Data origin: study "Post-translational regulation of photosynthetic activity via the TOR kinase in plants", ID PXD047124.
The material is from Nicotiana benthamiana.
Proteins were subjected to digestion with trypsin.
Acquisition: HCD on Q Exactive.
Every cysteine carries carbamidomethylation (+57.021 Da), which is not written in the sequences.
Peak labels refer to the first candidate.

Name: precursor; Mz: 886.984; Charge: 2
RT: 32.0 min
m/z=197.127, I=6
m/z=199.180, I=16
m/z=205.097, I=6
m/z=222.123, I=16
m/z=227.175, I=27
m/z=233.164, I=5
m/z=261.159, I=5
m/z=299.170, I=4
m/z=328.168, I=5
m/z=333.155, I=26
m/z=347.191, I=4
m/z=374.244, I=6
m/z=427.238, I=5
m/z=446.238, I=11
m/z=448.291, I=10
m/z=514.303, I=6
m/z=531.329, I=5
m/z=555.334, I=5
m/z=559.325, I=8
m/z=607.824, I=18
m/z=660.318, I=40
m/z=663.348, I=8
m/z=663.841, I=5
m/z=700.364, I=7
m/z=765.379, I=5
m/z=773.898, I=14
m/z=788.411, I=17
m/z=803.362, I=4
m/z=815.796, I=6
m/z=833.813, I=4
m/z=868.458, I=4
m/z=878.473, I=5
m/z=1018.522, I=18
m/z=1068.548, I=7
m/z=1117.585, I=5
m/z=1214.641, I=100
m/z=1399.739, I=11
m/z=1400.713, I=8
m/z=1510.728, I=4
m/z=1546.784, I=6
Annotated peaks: y3 = 347.191; y6 = 660.318; y7 = 788.411; y9 = 1018.522; y10 = 1117.585; y11 = 1214.641; y11^2 = 607.824; y13^2 = 700.364; y14 = 1546.784; y14^2 = 773.898; b2 = 227.175; b3 = 374.244; b5 = 559.325; y14-NH3^2 = 765.379; a2 = 199.180; a5 = 531.329; precursor-NH3^2 = 878.473; int PV = 197.127; int FG = 205.097; int LF-CO = 233.164; int LF = 261.159; int PVM = 328.168; int FGQ = 333.155; int PVMV = 427.238; int LFGQ = 446.238; int PVMVK = 555.334
First choice: LLFGQPVMVKPSEAEK
Certainty: 99%
Modifications: none
Matched intensity: 80%
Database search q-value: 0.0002
Residues whose order the peaks leave open: G4-Q5, M8-V9, P11-E13, A14-K16